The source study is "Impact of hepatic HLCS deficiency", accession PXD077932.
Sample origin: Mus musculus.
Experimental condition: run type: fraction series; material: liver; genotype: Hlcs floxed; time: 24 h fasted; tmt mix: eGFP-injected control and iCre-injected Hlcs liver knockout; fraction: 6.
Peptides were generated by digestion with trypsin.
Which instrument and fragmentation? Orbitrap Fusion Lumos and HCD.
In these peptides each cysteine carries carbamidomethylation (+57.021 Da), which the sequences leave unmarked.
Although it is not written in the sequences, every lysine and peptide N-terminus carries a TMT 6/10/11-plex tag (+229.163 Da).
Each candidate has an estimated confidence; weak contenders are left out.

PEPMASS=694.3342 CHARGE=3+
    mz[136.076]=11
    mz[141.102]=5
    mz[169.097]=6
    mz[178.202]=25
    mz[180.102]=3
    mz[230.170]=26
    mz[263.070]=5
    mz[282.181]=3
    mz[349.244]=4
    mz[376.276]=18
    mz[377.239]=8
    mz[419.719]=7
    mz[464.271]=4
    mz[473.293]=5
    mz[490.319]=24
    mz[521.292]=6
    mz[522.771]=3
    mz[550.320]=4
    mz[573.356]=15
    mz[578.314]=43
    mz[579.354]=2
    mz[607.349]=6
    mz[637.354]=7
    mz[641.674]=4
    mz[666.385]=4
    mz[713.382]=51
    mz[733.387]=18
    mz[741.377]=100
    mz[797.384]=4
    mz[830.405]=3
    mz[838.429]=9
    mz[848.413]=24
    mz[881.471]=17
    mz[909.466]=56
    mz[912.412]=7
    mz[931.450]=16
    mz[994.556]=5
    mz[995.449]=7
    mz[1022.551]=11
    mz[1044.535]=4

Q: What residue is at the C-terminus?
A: That is lysine (K).

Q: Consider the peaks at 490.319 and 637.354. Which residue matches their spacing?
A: The separation is 147.035, consistent with methionine (M) with oxidation at residue mass 147.035.

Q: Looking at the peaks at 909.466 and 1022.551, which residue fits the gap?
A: Difference 113.085, in line with leucine or isoleucine (L/I) (residue mass 113.084).

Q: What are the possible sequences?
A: FSGGYPALM[Oxidation]DCM[Oxidation]NK, 0.99

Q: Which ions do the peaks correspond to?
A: b5 (741.377) | b7 (909.466) | a5 (713.382) | b4 (578.314) | intact tag (230.170) | y5-CH4SO (848.413) | y2 (490.319) | y1 (376.276) | y4-CH4SO (733.387) | a7 (881.471) | y3-CH4SO (573.356) | b8 (1022.551) | imm Y (136.076) | b6 (838.429) | b1 (377.239) | y5 (912.412) | y3 (637.354) | y6-CH4SO (995.449) | int PA (169.097) | b3 (521.292) | y2-NH3 (473.293) | int M[Oxidation]D (263.070) | a8 (994.556) | int PA-CO (141.102) | a4 (550.320) | y4 (797.384) | b2 (464.271) | a1 (349.244) | int PAL (282.181)

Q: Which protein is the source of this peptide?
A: Protein NipSnap homolog 1 (Nipsnap1, O55125), residues 128 to 141.

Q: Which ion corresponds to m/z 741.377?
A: Assignment for m/z 741.377: b5, i.e. the first 5 residues (FSGGY), charge 1+.

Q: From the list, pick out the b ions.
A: b1, b2, b3, b4, b5, b6, b7 and b8.

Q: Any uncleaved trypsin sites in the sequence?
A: None were missed.